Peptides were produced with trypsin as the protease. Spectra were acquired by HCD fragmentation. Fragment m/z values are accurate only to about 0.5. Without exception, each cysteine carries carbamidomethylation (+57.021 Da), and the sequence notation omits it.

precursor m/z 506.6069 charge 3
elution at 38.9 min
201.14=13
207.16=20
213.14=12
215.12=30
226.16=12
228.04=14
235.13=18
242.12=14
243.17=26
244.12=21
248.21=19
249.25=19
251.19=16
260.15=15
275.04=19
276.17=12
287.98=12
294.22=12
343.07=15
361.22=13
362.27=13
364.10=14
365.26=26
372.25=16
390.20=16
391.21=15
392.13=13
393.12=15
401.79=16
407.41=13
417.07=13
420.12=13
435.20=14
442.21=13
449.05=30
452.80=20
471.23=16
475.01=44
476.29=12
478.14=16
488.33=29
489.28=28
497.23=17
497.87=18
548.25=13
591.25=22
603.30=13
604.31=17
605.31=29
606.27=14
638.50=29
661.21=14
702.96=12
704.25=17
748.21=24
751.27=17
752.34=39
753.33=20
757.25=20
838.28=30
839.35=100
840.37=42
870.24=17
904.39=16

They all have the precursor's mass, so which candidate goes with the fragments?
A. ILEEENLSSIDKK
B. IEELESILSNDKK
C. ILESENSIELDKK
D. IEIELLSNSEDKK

The answer is B.

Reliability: secure, 99%
Ion assignments: 215.12 a2; 243.17 b2; 275.04 y2; 372.25 b3 or y3-H2O; 390.20 y3; 452.80 y8++; 591.25 y5; 638.50 y11++; 702.96 y12++; 704.25 y6; 904.39 y8